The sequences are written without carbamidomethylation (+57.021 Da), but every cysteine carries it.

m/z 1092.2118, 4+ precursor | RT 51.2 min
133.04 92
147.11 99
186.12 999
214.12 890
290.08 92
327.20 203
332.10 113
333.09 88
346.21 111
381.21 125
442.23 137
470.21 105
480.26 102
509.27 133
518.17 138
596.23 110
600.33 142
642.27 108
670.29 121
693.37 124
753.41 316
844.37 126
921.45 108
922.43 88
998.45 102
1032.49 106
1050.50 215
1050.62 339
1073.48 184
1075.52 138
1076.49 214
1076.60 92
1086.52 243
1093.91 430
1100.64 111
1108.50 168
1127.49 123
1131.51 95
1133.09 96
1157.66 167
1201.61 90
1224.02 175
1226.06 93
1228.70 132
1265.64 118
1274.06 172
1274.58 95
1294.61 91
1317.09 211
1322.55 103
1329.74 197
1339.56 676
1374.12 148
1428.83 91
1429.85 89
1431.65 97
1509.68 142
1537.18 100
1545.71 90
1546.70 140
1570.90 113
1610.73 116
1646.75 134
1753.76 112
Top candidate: NVIDCGNAGSCEGGNDLSVWDYAHQHGIPDETCNNYQAK, probability 90%
Mods: only the fixed ones
Chemical formula: C180H265N55O67S3
Precursor mass error: -0.0 ppm
Cleavages seen: 15 of 38
Protein match: Cathepsin Z (CTSZ, Q9UBR2)
Taxon: Homo sapiens
Precursor neutral mass: 4364.818 Da
Stretches of unproven order: N1-V2, C5-A8, G9-L17, S18-V19, W20-D21, Y22-Q25, G27-I28, P29-D30, T32-N35, Q37-A38
Ions assigned: y1 at 147.11, y3 at 346.21, y4 at 509.27, y8 at 998.45, y9 at 1127.49, y11 at 1339.56, y11^2 at 670.29, y13 at 1509.68, y14 at 1646.75, y18^2 at 1073.48, y20^2 at 1224.02, y22^2 at 1317.09, b2 at 214.12, b3 at 327.20, b4 at 442.23, b8 at 844.37, y11-NH3 at 1322.55, a2 at 186.12, int. CE at 290.08, int. CGN at 332.10, int. DCG at 333.09, imm C(cam) at 133.04

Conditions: The sample derives from Homo sapiens. Conditions of this sample: clinical group: histologically normal; time: adult; material: monocytes; extract: basic reversed-phase peptide fractionation; method: basic reversed-phase fractionation, LTQ Orbitrap Elite; fraction: 02. Fragmentation mode: HCD.